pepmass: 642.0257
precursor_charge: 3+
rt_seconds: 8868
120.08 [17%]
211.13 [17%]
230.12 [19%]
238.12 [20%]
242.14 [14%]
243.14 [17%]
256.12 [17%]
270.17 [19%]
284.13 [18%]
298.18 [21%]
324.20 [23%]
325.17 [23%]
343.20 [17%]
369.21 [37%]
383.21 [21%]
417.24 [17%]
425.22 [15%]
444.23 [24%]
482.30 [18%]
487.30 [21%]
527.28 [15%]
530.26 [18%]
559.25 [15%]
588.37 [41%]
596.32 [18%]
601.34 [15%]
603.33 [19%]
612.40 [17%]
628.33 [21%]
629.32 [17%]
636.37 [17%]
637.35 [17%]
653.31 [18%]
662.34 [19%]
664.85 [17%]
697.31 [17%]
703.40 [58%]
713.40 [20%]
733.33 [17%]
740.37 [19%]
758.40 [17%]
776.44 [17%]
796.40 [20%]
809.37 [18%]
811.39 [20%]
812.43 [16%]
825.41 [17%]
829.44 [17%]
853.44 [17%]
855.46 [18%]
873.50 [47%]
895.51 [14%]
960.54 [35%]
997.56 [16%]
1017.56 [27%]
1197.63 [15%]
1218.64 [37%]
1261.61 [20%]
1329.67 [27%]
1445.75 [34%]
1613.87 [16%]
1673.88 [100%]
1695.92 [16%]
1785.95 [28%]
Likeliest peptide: ASPILPGTGLGSGLDTGAIVK
Confidence: 85%
Next best: none found
Modifications: none | Intensity explained: 25% | Bonds covered: 8 of 20 | Residues whose order the peaks leave open: A1-I4, P6-G7, T8-L10, G13-L14, T16-K21
Assignments: 703.40 = y7+ | 873.50 = y9+ | 588.37 = y6+ | 369.21 = b4+ | 960.54 = y10+ | 1017.56 = y11+ | 238.12 = b3-H2O+ | 482.30 = b5+ | 776.44 = b9-H2O+ | 343.20 = y7-H2O++ | 636.37 = b7+ | 664.85 = y15-NH3++

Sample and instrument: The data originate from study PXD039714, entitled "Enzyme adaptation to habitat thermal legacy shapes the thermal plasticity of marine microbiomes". Sample details: organism: marine sediment microbial community; material: marine sediment proteome. Digestion protease: trypsin. Measured on TripleTOF 5600.